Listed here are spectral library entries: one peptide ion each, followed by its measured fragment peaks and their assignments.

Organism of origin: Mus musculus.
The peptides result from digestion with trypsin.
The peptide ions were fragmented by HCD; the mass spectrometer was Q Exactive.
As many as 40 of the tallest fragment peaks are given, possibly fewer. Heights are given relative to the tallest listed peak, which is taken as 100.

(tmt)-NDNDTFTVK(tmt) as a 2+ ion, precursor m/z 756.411
[
110.072   14
120.081   3 (imm(F))
136.076   3
175.119   11
176.160   4
184.060   9
186.153   3
188.160   9
230.170   100 (intact tag)
241.082   4
267.109   3
298.201   13
299.087   14
316.218   8 (a1)
343.253   7
344.213   29 (b1)
362.223   17
376.276   66 (y1)
387.255   7
414.291   9
459.240   93 (b2)
475.345   11 (y2)
489.361   8
505.320   17
515.302   8
542.351   3
559.743   4
564.809   9
568.251   14
576.391   13 (y3)
603.402   14
620.344   3
671.392   8
688.308   16 (b4)
714.435   3
733.448   4
824.509   9 (y5)
1053.574   15 (y7)
1356.691   3
1357.676   3
]
Confidence: very strong, 99%